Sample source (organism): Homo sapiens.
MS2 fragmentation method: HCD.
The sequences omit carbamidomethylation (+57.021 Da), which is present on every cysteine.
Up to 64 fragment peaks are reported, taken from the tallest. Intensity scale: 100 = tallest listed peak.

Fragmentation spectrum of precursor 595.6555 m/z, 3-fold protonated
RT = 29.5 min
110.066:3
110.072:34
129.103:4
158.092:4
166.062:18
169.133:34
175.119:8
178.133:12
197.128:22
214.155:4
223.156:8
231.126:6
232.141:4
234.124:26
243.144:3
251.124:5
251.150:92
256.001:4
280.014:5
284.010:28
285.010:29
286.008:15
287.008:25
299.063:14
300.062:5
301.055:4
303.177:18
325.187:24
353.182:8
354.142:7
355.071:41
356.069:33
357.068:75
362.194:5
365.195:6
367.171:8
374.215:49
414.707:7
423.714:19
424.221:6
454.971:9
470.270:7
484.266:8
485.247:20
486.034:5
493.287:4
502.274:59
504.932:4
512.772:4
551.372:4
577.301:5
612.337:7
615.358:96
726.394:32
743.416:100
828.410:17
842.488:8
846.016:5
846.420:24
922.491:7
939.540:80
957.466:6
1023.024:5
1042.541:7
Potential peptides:
- (+43.01)-HRRHTDPVQLQAAGR 0.90
PTMs: carbamylation on the N-terminus | Calculated monoisotopic mass: 1783.9302 Da | Mass error: +8.1 ppm | Intensity explained: 55% | Bond coverage: 9 of 14 | Protein: GRB2-related adapter protein 2 (GRAP2, O75791) | Precursor neutral mass: 1783.945 Da
What each peak is: H immonium at 110.072, y1-NH3 at 158.092, internal PV-CO at 169.133, y1 at 175.119, internal PV at 197.128, y2 at 232.141, y3 at 303.177, internal PVQ at 325.187, internal HTD at 354.142, y4 at 374.215, b6-H2O++ at 414.707, b6++ at 423.714, y9++ at 470.270, y5-NH3 at 485.247, y5 at 502.274, b8-H2O++ at 512.772, y6 at 615.358, y7-NH3 at 726.394, y7 at 743.416, b6-H2O at 828.410, y8 at 842.488, b6 at 846.420, y9 at 939.540, b8 at 1042.541